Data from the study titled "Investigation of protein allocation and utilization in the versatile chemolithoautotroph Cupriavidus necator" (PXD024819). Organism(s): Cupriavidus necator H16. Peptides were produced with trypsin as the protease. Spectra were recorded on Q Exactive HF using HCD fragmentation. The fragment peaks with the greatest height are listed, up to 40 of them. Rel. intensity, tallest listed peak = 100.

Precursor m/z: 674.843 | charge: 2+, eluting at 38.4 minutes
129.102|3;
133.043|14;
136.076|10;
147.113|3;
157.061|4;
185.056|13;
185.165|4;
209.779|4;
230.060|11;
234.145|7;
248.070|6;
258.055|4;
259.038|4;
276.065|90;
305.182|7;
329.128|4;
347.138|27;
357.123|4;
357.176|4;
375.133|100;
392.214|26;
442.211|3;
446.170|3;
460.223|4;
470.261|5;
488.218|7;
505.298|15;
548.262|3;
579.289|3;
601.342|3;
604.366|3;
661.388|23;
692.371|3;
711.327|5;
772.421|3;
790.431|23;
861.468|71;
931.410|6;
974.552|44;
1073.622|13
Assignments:
ion	m/z
b3	375.133
b2	276.065
y9	861.468
y10	974.552
a3	347.138
y4	392.214
y8	790.431
y7	661.388
y5	505.298
a1	133.043
y11	1073.622
y2	234.145
y3	305.182
b4	488.218
a2	248.070
int(AEGV)	357.176
a4	460.223
b3-H2O	357.123
b2-H2O	258.055
y1	147.113
y8-H2O	772.421
y1-H2O	129.102
y6	604.366
What it could be:
- C(+57.02)DVIAEGVISASK: 0.99
Modified residues: carbamidomethylation on C1
Elemental formula: C56H97N15O21S
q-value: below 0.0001
From protein: Succinate--CoA ligase [ADP-forming] subunit beta (sucC, Q0KE75)
Residues: 325-337
Residues whose order the peaks leave open: C1-D2